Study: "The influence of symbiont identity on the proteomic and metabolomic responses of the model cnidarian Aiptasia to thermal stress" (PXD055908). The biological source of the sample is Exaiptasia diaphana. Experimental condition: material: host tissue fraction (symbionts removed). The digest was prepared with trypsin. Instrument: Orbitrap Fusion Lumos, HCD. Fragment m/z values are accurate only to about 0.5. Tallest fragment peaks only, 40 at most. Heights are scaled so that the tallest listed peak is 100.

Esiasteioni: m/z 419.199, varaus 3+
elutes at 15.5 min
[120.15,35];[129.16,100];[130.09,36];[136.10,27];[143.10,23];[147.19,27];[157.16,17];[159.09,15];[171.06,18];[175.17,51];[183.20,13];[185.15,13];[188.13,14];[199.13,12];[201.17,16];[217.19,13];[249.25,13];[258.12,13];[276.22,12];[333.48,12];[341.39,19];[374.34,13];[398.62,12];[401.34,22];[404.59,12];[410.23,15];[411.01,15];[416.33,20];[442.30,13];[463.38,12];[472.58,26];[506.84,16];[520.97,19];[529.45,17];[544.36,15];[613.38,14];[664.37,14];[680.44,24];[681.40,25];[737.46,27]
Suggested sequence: NTPFDHNASPR (prob. 99%)
Mods: none | Elemental formula: C53H78N18O18 | Theoretical neutral mass: 1254.5741 Da | Intensity explained: 31% | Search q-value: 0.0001 | Neutral mass: 1254.575 Da | Residues the ladder does not order: N1-T2, N7-P10
Peaks accounted for:
[120.15,35] F immonium;[129.16,100] unknown;[130.09,36] unknown;[136.10,27] unknown;[143.10,23] unknown;[147.19,27] unknown;[157.16,17] y1-H2O or b3^2;[159.09,15] unknown;[171.06,18] unknown;[175.17,51] y1;[183.20,13] unknown;[185.15,13] unknown;[188.13,14] a2;[199.13,12] b2-NH3;[201.17,16] unknown;[217.19,13] unknown;[249.25,13] unknown;[258.12,13] unknown;[276.22,12] unknown;[333.48,12] unknown;[341.39,19] y6^2;[374.34,13] unknown;[398.62,12] y7^2;[401.34,22] unknown;[404.59,12] unknown;[410.23,15] unknown;[411.01,15] unknown;[416.33,20] unknown;[442.30,13] b4-H2O;[463.38,12] unknown;[472.58,26] y8^2;[506.84,16] unknown;[520.97,19] y9^2;[529.45,17] unknown;[544.36,15] y5;[613.38,14] unknown;[664.37,14] unknown;[680.44,24] unknown;[681.40,25] y6;[737.46,27] unknown